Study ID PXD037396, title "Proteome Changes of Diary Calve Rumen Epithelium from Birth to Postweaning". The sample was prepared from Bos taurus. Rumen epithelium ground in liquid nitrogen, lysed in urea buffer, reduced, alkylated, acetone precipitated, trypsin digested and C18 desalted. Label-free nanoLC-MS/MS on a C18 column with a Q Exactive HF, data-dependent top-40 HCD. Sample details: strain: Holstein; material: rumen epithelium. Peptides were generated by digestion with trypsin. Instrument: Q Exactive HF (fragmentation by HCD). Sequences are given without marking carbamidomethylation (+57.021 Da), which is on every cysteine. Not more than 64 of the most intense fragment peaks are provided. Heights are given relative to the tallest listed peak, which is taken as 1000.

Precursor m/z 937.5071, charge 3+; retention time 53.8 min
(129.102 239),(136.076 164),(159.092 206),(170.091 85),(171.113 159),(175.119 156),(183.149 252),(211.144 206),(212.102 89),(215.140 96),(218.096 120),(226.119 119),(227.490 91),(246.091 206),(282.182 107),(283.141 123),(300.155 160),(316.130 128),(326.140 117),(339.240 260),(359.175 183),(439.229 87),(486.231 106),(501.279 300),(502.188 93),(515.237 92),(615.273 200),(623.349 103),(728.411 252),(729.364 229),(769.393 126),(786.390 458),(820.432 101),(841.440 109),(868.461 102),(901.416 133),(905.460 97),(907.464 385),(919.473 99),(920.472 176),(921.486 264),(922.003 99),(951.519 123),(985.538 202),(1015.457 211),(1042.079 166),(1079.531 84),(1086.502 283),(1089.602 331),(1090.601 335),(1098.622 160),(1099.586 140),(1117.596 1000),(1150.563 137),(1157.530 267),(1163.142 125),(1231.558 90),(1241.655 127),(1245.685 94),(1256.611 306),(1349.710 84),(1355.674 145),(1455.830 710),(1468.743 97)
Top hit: IGEWELIQESAVPLKPLSGPGYTGIR
Confidence: 99%
Other candidates: none close
Molecular formula: C129H204N32O38 | Precursor error: -0.7 ppm | Explained intensity: 53% | Bond coverage: 13 of 25 | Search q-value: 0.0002 | Taxon: Bos taurus | Observed mass: 2809.499 Da
Ion assignments: imm(Y) = 136.076; imm(W) = 159.092; b(2)+ = 171.113; y(1)+ = 175.119; PL-CO internal = 183.149; PL internal = 211.144; GPG internal = 212.102; b(3)+ = 300.155; EW internal = 316.130; PLK internal = 339.240; b(4)+ = 486.231; b(5)+ = 615.273; y(12)++ = 623.349; y(14)++ = 728.411; y(8)+ = 820.432; b(7)+ = 841.440; y(9)+ = 907.464; y(19)++ = 985.538; y(20)++ = 1042.079; y(21)-H2O++ = 1089.602; y(21)++ = 1098.622; y(11)-H2O+ = 1099.586; y(11)+ = 1117.596; y(22)++ = 1163.142; y(12)+ = 1245.685; b(11)+ = 1256.611; b(12)+ = 1355.674; y(14)+ = 1455.830